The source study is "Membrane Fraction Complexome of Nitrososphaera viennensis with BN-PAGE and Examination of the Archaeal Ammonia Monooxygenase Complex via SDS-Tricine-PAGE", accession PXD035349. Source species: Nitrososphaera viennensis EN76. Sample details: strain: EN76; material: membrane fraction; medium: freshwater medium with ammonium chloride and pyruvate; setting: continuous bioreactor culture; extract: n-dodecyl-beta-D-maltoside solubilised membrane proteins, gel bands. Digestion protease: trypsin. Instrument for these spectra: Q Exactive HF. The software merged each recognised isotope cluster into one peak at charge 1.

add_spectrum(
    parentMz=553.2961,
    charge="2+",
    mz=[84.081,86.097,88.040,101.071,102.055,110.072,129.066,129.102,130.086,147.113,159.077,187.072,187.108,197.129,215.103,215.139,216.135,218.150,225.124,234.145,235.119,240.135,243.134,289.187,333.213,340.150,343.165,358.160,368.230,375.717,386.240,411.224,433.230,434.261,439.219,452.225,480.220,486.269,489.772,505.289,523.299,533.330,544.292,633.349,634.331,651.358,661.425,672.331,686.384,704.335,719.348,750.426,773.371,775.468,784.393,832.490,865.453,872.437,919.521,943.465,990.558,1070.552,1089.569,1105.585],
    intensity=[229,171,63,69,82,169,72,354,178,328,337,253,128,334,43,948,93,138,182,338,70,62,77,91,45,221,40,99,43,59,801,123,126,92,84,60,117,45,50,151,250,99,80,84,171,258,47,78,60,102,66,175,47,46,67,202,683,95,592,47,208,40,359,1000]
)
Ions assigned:
mz,ion
84.08,K-NH3 immonium
88.04,a1
129.10,y1-H2O
130.09,y1-NH3
147.11,y1
159.08,a2
187.07,b2
216.14,y2-H2O
234.15,y2
333.21,y3
434.26,y4
533.33,y5
544.29,p-H2O 2+
661.43,y6
672.33,b7
775.47,y7
832.49,y8
919.52,y9
990.56,y10
1105.59,p
Ranking: {"DASGNKVTVSK": 0.99}
Modified residues: none
Precursor mass error: +0.1 ppm
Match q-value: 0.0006
Species: Nitrososphaera viennensis
Precursor neutral mass: 1104.578 Da
Peptide ends: one end was not made by the enzyme